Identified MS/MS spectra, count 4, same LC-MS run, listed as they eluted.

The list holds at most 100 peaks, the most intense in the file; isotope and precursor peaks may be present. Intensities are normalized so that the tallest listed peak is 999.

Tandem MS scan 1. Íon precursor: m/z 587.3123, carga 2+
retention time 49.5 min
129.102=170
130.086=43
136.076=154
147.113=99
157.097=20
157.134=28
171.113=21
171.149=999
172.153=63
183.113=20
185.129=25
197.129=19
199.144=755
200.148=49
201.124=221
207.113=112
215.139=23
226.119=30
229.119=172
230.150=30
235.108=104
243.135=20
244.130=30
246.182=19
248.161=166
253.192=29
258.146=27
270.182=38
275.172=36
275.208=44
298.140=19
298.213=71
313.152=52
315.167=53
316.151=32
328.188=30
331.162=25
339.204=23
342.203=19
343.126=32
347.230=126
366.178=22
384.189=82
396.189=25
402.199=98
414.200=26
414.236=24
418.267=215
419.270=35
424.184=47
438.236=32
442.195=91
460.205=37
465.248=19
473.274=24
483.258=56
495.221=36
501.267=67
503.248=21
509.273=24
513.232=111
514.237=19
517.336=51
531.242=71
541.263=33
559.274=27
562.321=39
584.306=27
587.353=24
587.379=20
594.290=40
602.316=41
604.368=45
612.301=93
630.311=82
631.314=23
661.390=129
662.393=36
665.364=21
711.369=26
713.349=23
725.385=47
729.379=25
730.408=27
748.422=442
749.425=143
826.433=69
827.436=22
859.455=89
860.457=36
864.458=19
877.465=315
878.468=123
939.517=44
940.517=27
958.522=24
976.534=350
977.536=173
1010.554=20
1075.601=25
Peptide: YALTYATDKK
Probability correct: 90%
Mass error: +2.0 ppm | Protein: Nickel ABC transporter, periplasmic nickel-binding protein (nikA, D5RAX1) | Position in protein: 300-309 | Organism: Fusobacterium nucleatum | Neutral mass: 1172.610 Da
Ions assigned: y1 at 147.113, y2 at 275.208, y5 at 562.321, y6 at 725.385, y7 at 826.433, y8 at 939.517, y9 at 1010.554, b2 at 235.108, b5 at 612.301, y1-H2O at 129.102, y1-NH3 at 130.086, y4-H2O at 473.274, b5-H2O at 594.290, a2 at 207.113, a5 at 584.306, imm. Y at 136.076, y7 M+1 at 827.436, y8 M+1 at 940.517
Looks chimeric with: VVVESGSVAVTK/2 at m/z 587.84, with b2 at 199.144, y2 at 248.161, b3 at 298.213, y3 at 347.230, y4 at 418.267, y5 at 517.336, y6 at 604.368, y7 at 661.390, y8 at 748.422, y9 at 877.465, y10 at 976.534, y11 at 1075.601

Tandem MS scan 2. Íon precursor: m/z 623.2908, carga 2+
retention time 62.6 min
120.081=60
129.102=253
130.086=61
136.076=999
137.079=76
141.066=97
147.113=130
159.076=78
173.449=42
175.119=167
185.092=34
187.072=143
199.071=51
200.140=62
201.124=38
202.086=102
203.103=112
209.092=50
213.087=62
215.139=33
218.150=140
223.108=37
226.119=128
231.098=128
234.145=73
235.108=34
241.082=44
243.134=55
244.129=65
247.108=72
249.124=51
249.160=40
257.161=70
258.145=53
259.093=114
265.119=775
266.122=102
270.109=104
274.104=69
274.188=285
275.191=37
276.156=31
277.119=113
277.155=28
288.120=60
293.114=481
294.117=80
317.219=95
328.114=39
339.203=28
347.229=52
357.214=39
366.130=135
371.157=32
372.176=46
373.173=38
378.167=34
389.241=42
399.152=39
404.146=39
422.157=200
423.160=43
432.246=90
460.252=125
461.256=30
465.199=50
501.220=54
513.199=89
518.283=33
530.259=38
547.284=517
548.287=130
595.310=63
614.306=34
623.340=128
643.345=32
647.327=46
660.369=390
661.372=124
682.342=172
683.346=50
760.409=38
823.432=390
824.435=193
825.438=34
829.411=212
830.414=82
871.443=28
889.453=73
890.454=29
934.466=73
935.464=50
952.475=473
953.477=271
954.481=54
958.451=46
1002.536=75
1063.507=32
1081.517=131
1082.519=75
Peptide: ADTEFSYDVAK
Probability correct: 90%
Mass error: +8.8 ppm | Protein: Outer membrane autotransporter barrel domain protein (HMPREF0397_1639, D5REK4) | Position in protein: 3381-3391 | Organism: Fusobacterium nucleatum | Neutral mass: 1244.567 Da
Ions assigned: y1 at 147.113, y2 at 218.150, y3 at 317.219, y4 at 432.246, y5 at 595.310, y6 at 682.342, y7 at 829.411, y8 at 958.451, y9++ at 530.259, b2 at 187.072, b3 at 288.120, y1-H2O at 129.102, y1-NH3 at 130.086, y2-H2O at 200.140, y2-NH3 at 201.124, b3-H2O at 270.109, b4-H2O at 399.152, a2 at 159.076, SYD internal at 366.130, TEF internal at 378.167, TEFS internal at 465.199, FSYD internal at 513.199, imm. F at 120.081, imm. Y at 136.076, imm. Y M+1 at 137.079, y6 M+1 at 683.346, y7 M+1 at 830.414
Looks chimeric with: YEEYLSGEVR/2 at m/z 622.79, with y1 at 175.119, y2 at 274.188, b2 at 293.114, b3 at 422.157, y4 at 460.252, y5 at 547.284, y6 at 660.369, y7 at 823.432, y8 at 952.475, y9 at 1081.517

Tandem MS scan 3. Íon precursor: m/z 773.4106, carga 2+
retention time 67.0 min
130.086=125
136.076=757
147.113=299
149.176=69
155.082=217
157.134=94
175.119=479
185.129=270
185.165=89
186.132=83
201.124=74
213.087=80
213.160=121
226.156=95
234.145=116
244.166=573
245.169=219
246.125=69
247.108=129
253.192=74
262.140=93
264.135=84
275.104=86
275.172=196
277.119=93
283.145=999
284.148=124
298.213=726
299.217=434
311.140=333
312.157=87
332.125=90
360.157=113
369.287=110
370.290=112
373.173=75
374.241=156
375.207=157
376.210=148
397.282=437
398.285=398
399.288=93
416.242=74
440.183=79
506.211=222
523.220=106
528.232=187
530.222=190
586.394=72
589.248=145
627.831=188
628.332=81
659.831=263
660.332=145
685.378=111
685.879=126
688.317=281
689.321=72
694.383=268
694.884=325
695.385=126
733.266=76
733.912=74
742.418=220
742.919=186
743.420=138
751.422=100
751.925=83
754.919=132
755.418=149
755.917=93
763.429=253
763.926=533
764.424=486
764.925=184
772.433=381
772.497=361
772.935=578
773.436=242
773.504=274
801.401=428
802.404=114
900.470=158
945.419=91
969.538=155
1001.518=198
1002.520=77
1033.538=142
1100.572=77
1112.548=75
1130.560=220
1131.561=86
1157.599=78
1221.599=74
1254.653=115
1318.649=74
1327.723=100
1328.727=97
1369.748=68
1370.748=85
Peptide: KVPGMGGAM[+15.9949]DLVVGAK
Probability correct: 90%
Mass error: +0.8 ppm | Protein: 3-oxoacid CoA-transferase, B subunit (dxnH2, D5RCS1) | Position in protein: 125-140 | Organism: Fusobacterium nucleatum | Neutral mass: 1544.807 Da
Ions assigned: y1 at 147.113, y3 at 275.172, y4 at 374.241, y6 at 586.394, y11 at 1033.538, y13 at 1221.599, y14 at 1318.649, y14++ at 659.831, y1-NH3 at 130.086, y2-NH3 at 201.124, y11-CH4SO at 969.538, y13-CH4SO at 1157.599, y14-CH4SO at 1254.653, y14-CH4SO++ at 627.831, y14-CH4SO++ M+1 at 628.332, y14++ M+1 at 660.332

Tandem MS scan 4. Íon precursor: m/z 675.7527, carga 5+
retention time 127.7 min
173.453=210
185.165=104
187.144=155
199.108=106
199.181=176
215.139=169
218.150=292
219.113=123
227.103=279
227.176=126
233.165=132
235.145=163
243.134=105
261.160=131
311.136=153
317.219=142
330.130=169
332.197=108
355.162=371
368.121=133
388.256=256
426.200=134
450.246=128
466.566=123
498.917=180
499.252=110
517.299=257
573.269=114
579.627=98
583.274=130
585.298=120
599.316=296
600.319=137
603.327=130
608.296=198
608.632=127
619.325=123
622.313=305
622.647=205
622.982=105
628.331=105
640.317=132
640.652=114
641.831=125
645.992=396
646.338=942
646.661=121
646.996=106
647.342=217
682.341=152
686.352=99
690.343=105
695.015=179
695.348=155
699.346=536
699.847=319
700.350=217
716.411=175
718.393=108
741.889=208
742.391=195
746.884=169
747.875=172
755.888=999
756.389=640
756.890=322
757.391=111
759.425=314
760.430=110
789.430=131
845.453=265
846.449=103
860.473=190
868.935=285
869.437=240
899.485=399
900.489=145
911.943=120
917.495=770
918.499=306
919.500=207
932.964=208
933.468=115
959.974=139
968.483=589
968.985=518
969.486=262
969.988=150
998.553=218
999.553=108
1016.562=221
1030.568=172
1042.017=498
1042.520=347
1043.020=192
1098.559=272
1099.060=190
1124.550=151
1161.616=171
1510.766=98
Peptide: GFREILEGKHDDIPEQAFLYVGTIEEAVAK
Probability correct: 99%
Mass error: +2.3 ppm | Protein: ATP synthase subunit beta (atpD, Q8RGE2) | Position in protein: 427-456 | Organism: Fusobacterium nucleatum | Neutral mass: 3373.727 Da
Ions assigned: y2 at 218.150, y3 at 317.219, y4 at 388.256, y5 at 517.299, y6 at 646.338, y7 at 759.425, y8 at 860.473, y9 at 917.495, y10 at 1016.562, b5 at 603.327, b6 at 716.411, b7 at 845.453, b9 at 1030.568, b11++ at 641.831, b12++ at 699.346, b12+++ at 466.566, b13 at 1510.766, b13++ at 755.888, b15++ at 868.935, b15+++ at 579.627, b16++ at 932.964, b16+++ at 622.313, b17++ at 968.483, b17+++ at 645.992, b18++ at 1042.017, b18+++ at 695.015, b19++ at 1098.559, y6-H2O at 628.331, y9-H2O at 899.485, y9-H2O++ at 450.246, y10-H2O at 998.553, y11-H2O at 1161.616, b12-H2O++ at 690.343, b13-H2O++ at 746.884, b17-NH3++ at 959.974, TI-CO internal at 187.144, PE-CO internal at 199.108, IL-CO internal at 199.181, TI internal at 215.139, AF internal at 219.113, PE internal at 227.103, IL internal at 227.176, FL-CO internal at 233.165, EI internal at 243.134, FL internal at 261.160, EEA internal at 330.130, AFL internal at 332.197, PEQ internal at 355.162, HDD internal at 368.121, PEQA internal at 426.200, PEQAF internal at 573.269, PEQAFL internal at 686.352, b16+++ M+1 at 622.647, b16+++ M+2 at 622.982, y6 M+1 at 647.342, b18+++ M+1 at 695.348, b12++ M+1 at 699.847, b12++ M+2 at 700.350, b13++ M+1 at 756.389, b13++ M+2 at 756.890, b13++ M+3 at 757.391, y7 M+1 at 760.430, b7 M+1 at 846.449, b15++ M+1 at 869.437, y9-H2O M+1 at 900.489, y9 M+1 at 918.499, y9 M+2 at 919.500, b16++ M+1 at 933.468, b17++ M+1 at 968.985, b17++ M+2 at 969.486, b17++ M+3 at 969.988, y10-H2O M+1 at 999.553, b18++ M+1 at 1042.520, b18++ M+2 at 1043.020, b19++ M+1 at 1099.060

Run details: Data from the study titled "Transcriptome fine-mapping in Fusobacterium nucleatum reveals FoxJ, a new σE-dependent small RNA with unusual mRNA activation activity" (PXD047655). The sample derives from Fusobacterium nucleatum subsp. nucleatum ATCC 23726. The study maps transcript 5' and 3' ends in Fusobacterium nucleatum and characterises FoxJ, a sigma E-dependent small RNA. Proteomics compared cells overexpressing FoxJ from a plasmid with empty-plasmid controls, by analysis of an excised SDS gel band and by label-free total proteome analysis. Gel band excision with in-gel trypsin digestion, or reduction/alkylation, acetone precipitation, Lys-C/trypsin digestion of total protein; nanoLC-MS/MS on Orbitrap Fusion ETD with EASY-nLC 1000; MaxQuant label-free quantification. The sample: strain: ATCC 23726; material: cells; genome: NZ_CP028109.1. Peptides were generated by digestion with trypsin. Fragmentation was carried out by HCD, with Orbitrap Fusion as the instrument.